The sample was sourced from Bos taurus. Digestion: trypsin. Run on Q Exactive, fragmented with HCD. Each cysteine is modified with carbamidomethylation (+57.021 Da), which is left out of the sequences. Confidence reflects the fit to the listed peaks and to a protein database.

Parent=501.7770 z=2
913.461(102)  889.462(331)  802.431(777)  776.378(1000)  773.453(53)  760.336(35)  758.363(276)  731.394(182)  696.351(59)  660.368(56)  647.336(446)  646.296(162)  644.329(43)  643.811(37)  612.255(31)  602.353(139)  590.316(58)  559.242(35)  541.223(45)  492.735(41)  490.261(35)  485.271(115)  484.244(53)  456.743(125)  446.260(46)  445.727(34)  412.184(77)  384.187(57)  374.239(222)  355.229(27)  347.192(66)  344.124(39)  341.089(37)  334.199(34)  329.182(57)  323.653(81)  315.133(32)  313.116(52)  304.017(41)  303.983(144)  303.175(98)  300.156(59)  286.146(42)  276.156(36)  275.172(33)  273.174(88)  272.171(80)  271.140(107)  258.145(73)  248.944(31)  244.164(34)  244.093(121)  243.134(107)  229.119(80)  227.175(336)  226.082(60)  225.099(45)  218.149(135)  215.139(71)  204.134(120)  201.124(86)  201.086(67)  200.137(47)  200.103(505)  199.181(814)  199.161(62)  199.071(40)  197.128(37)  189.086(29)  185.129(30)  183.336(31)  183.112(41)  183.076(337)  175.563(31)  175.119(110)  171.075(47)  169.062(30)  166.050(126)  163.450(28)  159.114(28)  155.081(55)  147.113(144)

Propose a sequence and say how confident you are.
ILEGSGVEAK
Match probability: 99%

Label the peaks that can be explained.
y1 147.11, internal-EA-H2O 183.08, a2 199.18, y2-H2O 200.14, internal-EA 201.09, y2-NH3 201.12, internal-LE-CO 215.14, y2 218.15, b2 227.18, internal-VE 229.12, internal-LE 243.13, internal-LEG 300.16, y3-H2O 329.18, y3 347.19, y4 446.26, y5-H2O 485.27, y6 590.32, y7 647.34, y8-H2O 758.36, y8 776.38, y9 889.46

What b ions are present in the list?
b2.

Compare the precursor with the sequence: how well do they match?
The deviation from the calculated m/z of 501.7769 is +0.1 ppm.

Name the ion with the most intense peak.
At m/z 776.378: y8, corresponding to the last 8 residues (EGSGVEAK), charge 1+.